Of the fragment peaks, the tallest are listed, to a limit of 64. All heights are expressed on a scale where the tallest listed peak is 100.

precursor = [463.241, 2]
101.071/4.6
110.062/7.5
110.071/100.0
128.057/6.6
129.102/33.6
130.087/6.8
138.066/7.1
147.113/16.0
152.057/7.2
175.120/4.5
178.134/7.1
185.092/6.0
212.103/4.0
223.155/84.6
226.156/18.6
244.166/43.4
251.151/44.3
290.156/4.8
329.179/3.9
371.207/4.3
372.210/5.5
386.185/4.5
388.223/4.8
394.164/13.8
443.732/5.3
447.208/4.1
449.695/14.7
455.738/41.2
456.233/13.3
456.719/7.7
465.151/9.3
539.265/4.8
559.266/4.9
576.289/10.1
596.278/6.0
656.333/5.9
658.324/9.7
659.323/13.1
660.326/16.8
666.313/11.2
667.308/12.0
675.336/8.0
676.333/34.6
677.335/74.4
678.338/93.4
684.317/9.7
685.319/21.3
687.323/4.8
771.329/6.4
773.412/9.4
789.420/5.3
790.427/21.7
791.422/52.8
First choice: HITGEGSPK
Estimated probability: 0.50
Lower-ranked matches: HLTGEGSPK 0.50
Neutral mass: 924.467 Da
Interpreted peaks (top candidate): imm(H) 110.071, y1-H2O 129.102, y1-NH3 130.087, y1 147.113, a2 223.155, y2-H2O 226.156, y2 244.166, b2 251.151, y4 388.223, y7 675.336

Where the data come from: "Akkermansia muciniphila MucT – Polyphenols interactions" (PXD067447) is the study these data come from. The analysed material came from Akkermansia muciniphila ATCC BAA-835. Conditions of this sample: strain: MucT (ATCC BAA-835); material: cells; medium: basal medium; treatment: vehicle control; time: 12 h. Proteins were proteolysed with trypsin. These are HCD spectra acquired on Orbitrap Exploris 480.